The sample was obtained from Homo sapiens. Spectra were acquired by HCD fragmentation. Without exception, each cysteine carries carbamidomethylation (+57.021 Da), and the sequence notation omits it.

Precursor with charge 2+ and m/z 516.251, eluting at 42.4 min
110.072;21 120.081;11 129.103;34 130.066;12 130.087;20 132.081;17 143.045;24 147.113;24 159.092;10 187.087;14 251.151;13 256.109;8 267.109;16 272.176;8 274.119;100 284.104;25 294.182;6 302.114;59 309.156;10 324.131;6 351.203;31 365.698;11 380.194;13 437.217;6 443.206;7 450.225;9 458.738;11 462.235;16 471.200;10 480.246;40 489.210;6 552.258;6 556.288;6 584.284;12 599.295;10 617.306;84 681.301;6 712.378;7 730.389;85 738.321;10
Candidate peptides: {"DWLHEGFK": "secure, 99%"}
PTMs: none
Molecular formula: C49H66N12O13
Explained intensity: 86%
Taxon: Homo sapiens
Stretches of unproven order: none
Marked peaks:
a2	274.119
y6	730.389
y5	617.306
b2	302.114
y4	480.246
y1-H2O	129.103
y3	351.203
b2-H2O	284.104
y1	147.113
imm(H)	110.072
y1-NH3	130.087
int HE	267.109
y4-H2O	462.235
int LHE	380.194
int LH	251.151
imm(F)	120.081
y6++	365.698
y7++	458.738
y5++	309.156
imm(W)	159.092
int HEGF	471.200
y5-H2O	599.295
b6	738.321
y7-NH3++	450.225
y6-H2O	712.378
y2	294.182
int HEG	324.131
b4	552.258
int LHEG	437.217
b5	681.301